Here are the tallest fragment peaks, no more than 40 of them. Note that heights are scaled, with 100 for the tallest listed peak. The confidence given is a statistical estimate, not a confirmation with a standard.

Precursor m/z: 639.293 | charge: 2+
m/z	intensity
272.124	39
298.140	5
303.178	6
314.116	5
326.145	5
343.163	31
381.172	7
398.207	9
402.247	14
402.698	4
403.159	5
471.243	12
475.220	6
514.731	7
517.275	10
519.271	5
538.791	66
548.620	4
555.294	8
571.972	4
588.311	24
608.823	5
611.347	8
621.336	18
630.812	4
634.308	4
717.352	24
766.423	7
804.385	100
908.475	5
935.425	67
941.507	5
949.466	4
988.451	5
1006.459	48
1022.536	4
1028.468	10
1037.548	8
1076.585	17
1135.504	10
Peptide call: AAEAMSEADVQR - near certain, 99%
Modified residues: none; Formula: C50H84N16O21S; Monoisotopic mass: 1276.5718 Da; Intensity explained: 61%; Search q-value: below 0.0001; Species: Myxococcus xanthus; Stretches of unproven order: Q11-R12
Interpreted peaks:
| m/z | ion |
|---|---|
| 272.124 | b3 |
| 303.178 | y2 |
| 343.163 | b4 |
| 402.247 | y3 |
| 402.698 | y7²⁺ |
| 517.275 | y4 |
| 588.311 | y5 |
| 717.352 | y6 |
| 804.385 | y7 |
| 935.425 | y8 |
| 988.451 | y9-H2O |
| 1006.459 | y9 |
| 1135.504 | y10 |

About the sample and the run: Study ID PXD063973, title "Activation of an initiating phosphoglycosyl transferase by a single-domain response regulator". Sample species: Myxococcus xanthus DK 1622. Experimental condition: strain: DK1622 background; material: cells. Protein cleavage by trypsin. Data were collected with HCD fragmentation on Orbitrap Exploris 480.